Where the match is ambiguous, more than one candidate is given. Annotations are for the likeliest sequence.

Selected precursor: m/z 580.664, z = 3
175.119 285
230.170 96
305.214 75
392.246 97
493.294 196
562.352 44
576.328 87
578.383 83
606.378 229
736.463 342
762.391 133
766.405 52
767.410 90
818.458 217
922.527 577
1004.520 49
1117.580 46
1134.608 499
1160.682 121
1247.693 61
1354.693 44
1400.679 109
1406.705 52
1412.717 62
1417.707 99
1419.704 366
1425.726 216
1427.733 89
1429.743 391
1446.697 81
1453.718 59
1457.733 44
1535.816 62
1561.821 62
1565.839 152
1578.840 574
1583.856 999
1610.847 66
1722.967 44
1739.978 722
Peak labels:
175.12 → y1
305.21 → whole tag
392.25 → b1
493.29 → b2
578.38 → a3
606.38 → b3
736.46 → y3
818.46 → b5
922.53 → y5
1004.52 → b7
1117.58 → y7-NH3
1134.61 → y7
1247.69 → y8
1739.98 → precursor
Best match: (+304.21)-STLPDADK(+304.21)ER
Conf.: very high, 99%
Other possibilities: -
Elemental formula: C62[13C]14H128N16[15N]4O25
Bonds covered: 6 of 9
Order not shown by the fragments: P4-D5, A6-D7, K8-E9

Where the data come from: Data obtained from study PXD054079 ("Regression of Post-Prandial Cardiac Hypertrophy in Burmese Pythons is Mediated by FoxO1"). The sample material stems from Python bivittatus. Digested with trypsin. Run on Q Exactive HF-X. Note that fragments of known charge are reported as if singly charged.